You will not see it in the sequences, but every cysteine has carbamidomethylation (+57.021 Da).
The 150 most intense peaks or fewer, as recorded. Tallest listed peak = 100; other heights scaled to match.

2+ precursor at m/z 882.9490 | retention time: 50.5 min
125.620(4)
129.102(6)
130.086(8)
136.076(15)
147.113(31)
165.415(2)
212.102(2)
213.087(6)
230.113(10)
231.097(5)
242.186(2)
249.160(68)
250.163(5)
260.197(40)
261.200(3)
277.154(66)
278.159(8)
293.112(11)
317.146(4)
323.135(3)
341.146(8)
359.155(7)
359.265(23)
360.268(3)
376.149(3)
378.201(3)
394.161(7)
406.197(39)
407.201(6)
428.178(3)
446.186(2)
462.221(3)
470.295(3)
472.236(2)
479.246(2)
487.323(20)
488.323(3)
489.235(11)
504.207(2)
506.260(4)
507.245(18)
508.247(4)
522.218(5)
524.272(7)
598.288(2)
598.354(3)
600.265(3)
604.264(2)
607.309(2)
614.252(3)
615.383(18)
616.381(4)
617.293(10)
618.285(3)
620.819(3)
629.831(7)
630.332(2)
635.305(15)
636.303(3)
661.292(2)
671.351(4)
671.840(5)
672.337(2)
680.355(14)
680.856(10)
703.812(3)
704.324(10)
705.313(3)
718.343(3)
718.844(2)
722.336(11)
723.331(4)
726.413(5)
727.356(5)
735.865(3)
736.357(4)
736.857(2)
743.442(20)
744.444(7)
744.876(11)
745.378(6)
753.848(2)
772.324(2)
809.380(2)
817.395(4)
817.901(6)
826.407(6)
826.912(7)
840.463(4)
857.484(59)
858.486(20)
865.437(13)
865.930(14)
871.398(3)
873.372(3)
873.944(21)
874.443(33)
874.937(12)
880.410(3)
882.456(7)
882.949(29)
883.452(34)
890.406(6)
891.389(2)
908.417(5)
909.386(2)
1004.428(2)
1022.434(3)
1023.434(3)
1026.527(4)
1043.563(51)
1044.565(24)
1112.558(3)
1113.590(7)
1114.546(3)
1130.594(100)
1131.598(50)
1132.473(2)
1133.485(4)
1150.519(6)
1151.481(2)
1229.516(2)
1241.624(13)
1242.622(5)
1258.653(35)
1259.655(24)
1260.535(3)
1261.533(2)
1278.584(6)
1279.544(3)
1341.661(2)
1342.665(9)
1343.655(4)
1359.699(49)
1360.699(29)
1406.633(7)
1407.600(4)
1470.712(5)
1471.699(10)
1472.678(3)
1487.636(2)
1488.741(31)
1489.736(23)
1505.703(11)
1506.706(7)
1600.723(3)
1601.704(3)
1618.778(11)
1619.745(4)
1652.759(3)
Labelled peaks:
147.113,y1
260.197,y2
359.265,y3
487.323,y4
615.383,y5
743.442,y6
857.484,y7
1043.563,y8
1130.594,y9
1258.653,y10
629.831,y10 2+
1359.699,y11
680.355,y11 2+
1488.741,y12
744.876,y12 2+
826.407,y13 2+
277.154,b2
406.197,b3
507.245,b4
635.305,b5
722.336,b6
908.417,b7
1150.519,b9
1278.584,b10
1406.633,b11
1505.703,b12
1618.778,b13
129.102,y1-H2O
130.086,y1-NH3
242.186,y2-H2O
470.295,y4-NH3
598.354,y5-NH3
726.413,y6-NH3
840.463,y7-NH3
1241.624,y10-NH3
1342.665,y11-NH3
671.351,y11-H2O 2+
671.840,y11-NH3 2+
735.865,y12-H2O 2+
736.357,y12-NH3 2+
817.395,y13-H2O 2+
817.901,y13-NH3 2+
489.235,b4-H2O
617.293,b5-H2O
704.324,b6-H2O
705.313,b6-NH3
890.406,b7-H2O
891.389,b7-NH3
1133.485,b9-NH3
249.160,a2
378.201,a3
607.309,a5
873.944,prec-H2O 2+
874.443,prec-NH3 2+
882.949,prec 2+
212.102,internal-TQ-H2O
213.087,internal-ET-H2O
230.113,internal-TQ
231.097,internal-ET
293.112,internal-YE
317.146,internal-TQS
341.146,internal-ETQ-H2O
359.155,internal-ETQ
376.149,internal-YET-H2O
394.161,internal-YET
446.186,internal-ETQS
522.218,internal-YETQ
136.076,Y immonium
250.163,a2 isotope
261.200,y2 isotope
278.159,b2 isotope
360.268,y3 isotope
407.201,b3 isotope
488.323,y4 isotope
508.247,b4 isotope
616.381,y5 isotope
630.332,y10 2+ isotope
636.303,b5 isotope
672.337,y11-NH3 2+ isotope
680.856,y11 2+ isotope
736.857,y12-NH3 2+ isotope
744.444,y6 isotope
745.378,y12 2+ isotope
826.912,y13 2+ isotope
858.486,y7 isotope
874.937,prec-NH3 2+ isotope
883.452,prec 2+ isotope
1044.565,y8 isotope
1131.598,y9 isotope
1242.622,y10-NH3 isotope
1259.655,y10 isotope
1360.699,y11 isotope
1489.736,y12 isotope
1506.706,b12 isotope
Assignment: LYETQSWNQQQVLK, probability 0.99
PTMs: none
Calculated mass: 1763.8842 Da
Precursor error: -0.5 ppm
Matched intensity: 87%
Bond coverage: 13 of 13
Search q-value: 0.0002
Protein match: Elongator complex protein 2 (elp2, O94533)
Location: 562-575

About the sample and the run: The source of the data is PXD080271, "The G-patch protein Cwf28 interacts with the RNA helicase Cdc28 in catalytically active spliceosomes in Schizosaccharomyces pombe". The biological source of the sample is Schizosaccharomyces pombe. Recorded for this sample: strain: h- cwf28-TAP::KanMX4; genotype: Cwf28 C-terminally TAP-tagged; material: tandem affinity purification eluate from cells; treatment: bait: Cwf28-TAP; medium: YE + 5S, 32 °C; extract: tandem affinity purification, tryptic digest. enzyme=trypsin. Fragmentation was carried out by HCD, with LTQ Orbitrap Elite as the instrument.